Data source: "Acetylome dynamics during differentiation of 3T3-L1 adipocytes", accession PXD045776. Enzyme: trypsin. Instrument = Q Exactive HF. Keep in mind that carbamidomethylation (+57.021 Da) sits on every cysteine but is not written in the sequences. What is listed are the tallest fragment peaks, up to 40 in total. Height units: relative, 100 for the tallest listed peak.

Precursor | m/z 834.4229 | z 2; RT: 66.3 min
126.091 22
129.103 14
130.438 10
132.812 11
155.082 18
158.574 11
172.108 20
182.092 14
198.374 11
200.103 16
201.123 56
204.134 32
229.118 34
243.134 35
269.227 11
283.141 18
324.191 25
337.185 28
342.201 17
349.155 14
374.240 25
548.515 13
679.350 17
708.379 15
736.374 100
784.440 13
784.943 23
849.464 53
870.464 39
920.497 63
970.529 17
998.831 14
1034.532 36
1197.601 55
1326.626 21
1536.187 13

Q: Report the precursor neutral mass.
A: The calculation (m/z − 1.00728) × 2 returns 1666.831 Da.

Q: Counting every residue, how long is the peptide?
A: 14 amino acid residues.

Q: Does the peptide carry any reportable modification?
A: Yes. Present: acetylation on K11.

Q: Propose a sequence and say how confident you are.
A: EVLEYNALGGK[Acetyl]YNR - almost certain

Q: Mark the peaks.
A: y5+ 679.35; y6+ 736.37; y7+ 849.46; y8+ 920.50; y9+ 1034.53; y10+ 1197.60; y11+ 1326.63; b2+ 229.12; b3+ 342.20; b3-H2O+ 324.19; a2+ 201.12; int LE 243.13; imm(K(ac)-NH3) 126.09

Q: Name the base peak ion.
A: m/z 736.374 is due to y6+, that is, the last 6 residues (GGKYNR), charge 1+.